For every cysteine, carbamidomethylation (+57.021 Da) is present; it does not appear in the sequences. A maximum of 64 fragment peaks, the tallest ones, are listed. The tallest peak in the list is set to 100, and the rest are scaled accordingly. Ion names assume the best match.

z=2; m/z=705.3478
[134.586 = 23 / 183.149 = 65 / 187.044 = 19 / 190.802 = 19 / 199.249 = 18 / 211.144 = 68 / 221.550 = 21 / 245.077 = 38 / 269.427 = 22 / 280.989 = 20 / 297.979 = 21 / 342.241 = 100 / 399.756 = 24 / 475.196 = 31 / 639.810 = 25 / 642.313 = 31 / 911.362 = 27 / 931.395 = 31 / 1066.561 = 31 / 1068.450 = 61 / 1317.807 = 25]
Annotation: 245.077 b2, 342.241 y3, 639.810 b11++, 931.395 b8, 1066.561 y9, 1068.450 b9
Rank 1: EDVSEKDQHPLL
Est. probability: 0.85
Next best: -
Monoisotopic mass: 1408.6834 Da
Matched intensity: 40%
Backbone bonds with an ion: 5 of 11
From protein: Lipoxygenase (LOC112292633, A9U1H4)
Position in protein: 378-389
Species: Physcomitrium patens
Termini: one end was not made by the enzyme

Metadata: Sample source (organism): Physcomitrium patens. The study asks how loss of the plastid/mitochondrial glutathione reductase GR1 affects the moss proteome and redox balance. Wild-type background (redox sensor line) and gr1 knockout protonema were metabolically labelled with 15N and mixed, under low light or after 1 h of high light, with one label swap per light condition. Sample conditions: material: protonema; treatment: low light; mixed genotypes: wild type background (plastid roGFP2 sensor line) and gr1 knockout. The proteins were cleaved with trypsin. Instrument and fragmentation method: Q Exactive, HCD.